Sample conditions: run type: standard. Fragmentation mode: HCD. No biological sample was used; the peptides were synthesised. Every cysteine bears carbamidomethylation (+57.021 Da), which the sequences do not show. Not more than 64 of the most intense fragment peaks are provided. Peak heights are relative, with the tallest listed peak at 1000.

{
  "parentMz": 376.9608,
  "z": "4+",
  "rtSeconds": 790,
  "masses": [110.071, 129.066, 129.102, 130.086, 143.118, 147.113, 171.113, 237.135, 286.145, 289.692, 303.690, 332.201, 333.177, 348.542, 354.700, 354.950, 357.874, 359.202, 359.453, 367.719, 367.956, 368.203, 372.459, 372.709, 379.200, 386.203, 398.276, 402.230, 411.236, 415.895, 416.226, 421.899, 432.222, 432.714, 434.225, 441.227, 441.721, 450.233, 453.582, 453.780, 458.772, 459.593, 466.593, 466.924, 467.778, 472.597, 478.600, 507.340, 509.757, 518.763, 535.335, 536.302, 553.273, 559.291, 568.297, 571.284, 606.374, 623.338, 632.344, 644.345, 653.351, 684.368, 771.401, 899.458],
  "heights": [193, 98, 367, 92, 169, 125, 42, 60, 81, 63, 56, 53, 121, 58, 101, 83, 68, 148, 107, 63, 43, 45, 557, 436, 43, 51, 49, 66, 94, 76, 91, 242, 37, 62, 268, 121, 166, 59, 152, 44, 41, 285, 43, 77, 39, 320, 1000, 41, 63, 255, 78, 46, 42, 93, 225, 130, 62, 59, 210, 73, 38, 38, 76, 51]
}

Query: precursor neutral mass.
Using (m/z − 1.00728) × 4, the mass is 1503.814 Da.

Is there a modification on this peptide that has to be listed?
Nope.

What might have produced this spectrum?
AGLKVHQSIHTGEK, probability 0.99

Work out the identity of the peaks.
- 147.113: y1
- 333.177: y3
- 434.225: y4
- 571.284: y5
- 286.145: y5^2
- 684.368: y6
- 771.401: y7
- 386.203: y7^2
- 899.458: y8
- 450.233: y8^2
- 518.763: y9^2
- 568.297: y10^2
- 379.200: y10^3
- 632.344: y11^2
- 421.899: y11^3
- 459.593: y12^3
- 478.600: y13^3
- 129.066: b2
- 606.374: b6
- 303.690: b6^2
- 367.719: b7^2
- 411.236: b8^2
- 467.778: b9^2
- 536.302: b10^2
- 357.874: b10^3
- 453.582: b13^3
- 129.102: y1-H2O
- 130.086: y1-NH3
- 553.273: y5-H2O
- 441.227: y8-H2O^2
- 441.721: y8-NH3^2
- 509.757: y9-H2O^2
- 559.291: y10-H2O^2
- 623.338: y11-H2O^2
- 359.202: b7-NH3^2
- 402.230: b8-H2O^2
- 458.772: b9-H2O^2
- 372.459: precursor-H2O^4
- 372.709: precursor-NH3^4
- 143.118: GL-CO internal
- 171.113: GL internal
- 237.135: VH internal
- 398.276: GLKV internal
- 110.071: Imm-H